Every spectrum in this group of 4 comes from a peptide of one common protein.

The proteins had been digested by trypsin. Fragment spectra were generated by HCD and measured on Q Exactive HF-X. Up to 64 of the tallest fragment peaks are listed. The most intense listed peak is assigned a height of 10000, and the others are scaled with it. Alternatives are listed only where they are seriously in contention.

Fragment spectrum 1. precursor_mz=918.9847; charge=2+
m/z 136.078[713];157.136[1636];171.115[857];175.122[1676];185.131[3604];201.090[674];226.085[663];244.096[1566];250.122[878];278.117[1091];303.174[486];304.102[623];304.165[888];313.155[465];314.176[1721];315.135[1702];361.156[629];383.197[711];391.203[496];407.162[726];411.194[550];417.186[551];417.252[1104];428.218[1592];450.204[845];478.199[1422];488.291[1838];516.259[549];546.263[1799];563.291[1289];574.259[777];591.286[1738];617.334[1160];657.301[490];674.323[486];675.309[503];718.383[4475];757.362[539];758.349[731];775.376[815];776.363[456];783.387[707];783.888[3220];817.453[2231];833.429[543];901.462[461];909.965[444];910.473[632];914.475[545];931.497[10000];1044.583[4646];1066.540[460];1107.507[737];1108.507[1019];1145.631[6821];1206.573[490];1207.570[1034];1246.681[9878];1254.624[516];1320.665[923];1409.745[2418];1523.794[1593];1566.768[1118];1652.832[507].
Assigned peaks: {"175.12": "y1", "304.17": "y2", "417.25": "y3", "488.29": "y4", "617.33": "y5", "718.38": "y6", "817.45": "y7", "931.50": "y8", "1044.58": "y9", "1145.63": "y10", "1246.68": "y11", "1409.75": "y12", "1523.79": "y13", "1652.83": "y14", "185.13": "b2", "314.18": "b3", "428.22": "b4", "591.29": "b5", "914.48": "y8-NH3", "411.19": "b4-NH3", "574.26": "b5-NH3", "674.32": "b6-H2O", "675.31": "b6-NH3", "775.38": "b7-H2O", "776.36": "b7-NH3", "157.14": "a2", "563.29": "a5", "910.47": "precursor-NH3(2+)", "201.09": "AE internal", "226.09": "EN-H2O internal", "244.10": "EN internal", "250.12": "NY-CO internal", "278.12": "NY internal", "315.14": "AEN internal", "407.16": "ENY internal", "478.20": "AENY internal", "136.08": "Imm-Y"}
Peptide: IAENYTTINVTEALER
Estimated confidence: 99%
Likely also present: GMDIVIVTTANTDEEAR, charge 2, m/z 917.96; its peaks: b3 304.10, b4 417.19, b5 516.26, y10 1107.51, y11 1206.57

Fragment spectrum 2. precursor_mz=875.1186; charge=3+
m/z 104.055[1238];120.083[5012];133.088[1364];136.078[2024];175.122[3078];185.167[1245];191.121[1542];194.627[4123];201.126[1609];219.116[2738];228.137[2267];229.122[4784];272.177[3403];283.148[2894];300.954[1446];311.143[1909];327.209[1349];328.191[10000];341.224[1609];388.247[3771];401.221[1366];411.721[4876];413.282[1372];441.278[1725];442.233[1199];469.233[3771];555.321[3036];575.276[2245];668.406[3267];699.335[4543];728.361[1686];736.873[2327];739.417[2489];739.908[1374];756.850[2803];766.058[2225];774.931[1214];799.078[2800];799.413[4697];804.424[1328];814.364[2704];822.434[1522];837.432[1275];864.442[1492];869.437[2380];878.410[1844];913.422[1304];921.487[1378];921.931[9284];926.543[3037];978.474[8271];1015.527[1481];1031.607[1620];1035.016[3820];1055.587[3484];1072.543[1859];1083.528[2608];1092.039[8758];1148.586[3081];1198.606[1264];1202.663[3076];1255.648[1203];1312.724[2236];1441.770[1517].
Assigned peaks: {"175.12": "y1", "388.25": "y3", "194.63": "y3(2+)", "822.43": "y7", "411.72": "y7(2+)", "469.23": "y8(2+)", "575.28": "y10(2+)", "699.34": "y12(2+)", "756.85": "y13(2+)", "814.36": "y14(2+)", "878.41": "y15(2+)", "921.93": "y16(2+)", "978.47": "y17(2+)", "1035.02": "y18(2+)", "1092.04": "y19(2+)", "1148.59": "y20(2+)", "766.06": "y20(3+)", "799.08": "y21(3+)", "229.12": "b2", "328.19": "b3", "441.28": "b4", "555.32": "b5", "668.41": "b6", "804.42": "y7-H2O", "913.42": "y16-NH3(2+)", "1083.53": "y19-NH3(2+)", "201.13": "a2", "413.28": "a4", "869.44": "precursor-NH3(3+)", "228.14": "IN internal", "327.21": "VIN internal", "341.22": "INL internal", "442.23": "DVIN internal", "120.08": "Imm-F", "136.08": "Imm-Y", "799.41": "y21(3+)+i"}
Peptide: LDVINLISKDDTFPDDYVGDGRR
Estimated confidence: 99%

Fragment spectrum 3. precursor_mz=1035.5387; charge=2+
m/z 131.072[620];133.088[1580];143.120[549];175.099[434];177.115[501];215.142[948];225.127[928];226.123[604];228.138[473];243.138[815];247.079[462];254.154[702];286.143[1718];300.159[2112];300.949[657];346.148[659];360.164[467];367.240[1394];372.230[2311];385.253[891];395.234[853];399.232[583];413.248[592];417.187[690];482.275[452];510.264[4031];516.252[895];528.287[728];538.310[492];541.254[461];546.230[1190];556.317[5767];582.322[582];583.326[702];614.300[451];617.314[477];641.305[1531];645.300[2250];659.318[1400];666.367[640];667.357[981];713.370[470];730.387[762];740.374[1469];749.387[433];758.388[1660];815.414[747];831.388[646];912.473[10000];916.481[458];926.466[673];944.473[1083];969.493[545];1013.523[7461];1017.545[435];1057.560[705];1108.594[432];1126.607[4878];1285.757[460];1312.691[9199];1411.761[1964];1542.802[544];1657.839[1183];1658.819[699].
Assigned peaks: {"372.23": "y3", "556.32": "y5", "815.41": "y7", "912.47": "y8", "1013.52": "y9", "1126.61": "y10", "1312.69": "y11", "1411.76": "y12", "1542.80": "y13", "1657.84": "y14", "243.14": "b2", "300.16": "b3", "413.25": "b4", "659.32": "b6", "758.39": "b7", "944.47": "b8", "1057.56": "b9", "538.31": "y5-H2O", "666.37": "y6-H2O", "667.36": "y6-NH3", "1108.59": "y10-H2O", "225.13": "b2-H2O", "395.23": "b4-H2O", "510.26": "b5-H2O", "641.31": "b6-H2O", "740.37": "b7-H2O", "926.47": "b8-H2O", "215.14": "a2", "385.25": "a4", "730.39": "a7", "226.12": "QP internal", "247.08": "DM internal", "286.14": "GID internal", "346.15": "DMV internal", "360.16": "IDM internal", "399.23": "LGID internal", "417.19": "GIDM internal", "541.25": "PMQPS internal"}
Peptide: ELGIDMVWLTPMQPSPQK
Estimated confidence: 99%

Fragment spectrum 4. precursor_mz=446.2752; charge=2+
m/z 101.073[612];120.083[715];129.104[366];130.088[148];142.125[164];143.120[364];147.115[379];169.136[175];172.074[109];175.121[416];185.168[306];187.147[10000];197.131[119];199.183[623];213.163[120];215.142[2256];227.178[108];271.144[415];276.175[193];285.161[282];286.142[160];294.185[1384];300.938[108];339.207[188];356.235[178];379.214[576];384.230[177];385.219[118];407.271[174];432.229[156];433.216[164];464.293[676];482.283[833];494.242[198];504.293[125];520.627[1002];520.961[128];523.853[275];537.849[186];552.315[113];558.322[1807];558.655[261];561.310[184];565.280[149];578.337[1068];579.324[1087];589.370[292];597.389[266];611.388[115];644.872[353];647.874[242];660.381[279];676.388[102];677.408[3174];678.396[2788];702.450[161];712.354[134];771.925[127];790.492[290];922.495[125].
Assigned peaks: {"147.12": "y1", "294.19": "y2", "407.27": "y3", "464.29": "y4", "578.34": "y5", "677.41": "y6", "339.21": "y6(2+)", "790.49": "y7", "215.14": "b2", "129.10": "y1-H2O", "130.09": "y1-NH3", "276.18": "y2-H2O", "561.31": "y5-NH3", "660.38": "y6-NH3", "197.13": "b2-H2O", "187.15": "a2", "172.07": "NG internal", "185.17": "LV-CO internal", "213.16": "LV internal", "271.14": "VNG internal", "285.16": "NGL internal", "384.23": "LVNG internal", "432.23": "NGLF internal", "120.08": "Imm-F"}
Peptide: TLVNGLFK
Estimated confidence: 99%

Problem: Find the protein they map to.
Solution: Alpha,alpha-phosphotrehalase (treC, A0A1D2LT62, Brochothrix thermosphacta).

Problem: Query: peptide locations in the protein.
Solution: ELGIDMVWLTPMQPSPQK (42-59), LDVINLISKDDTFPDDYVGDGRR (198-220), IAENYTTINVTEALER (437-452), TLVNGLFK (472-479).

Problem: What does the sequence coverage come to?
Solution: Together they cover 65 out of 556 residues (12%).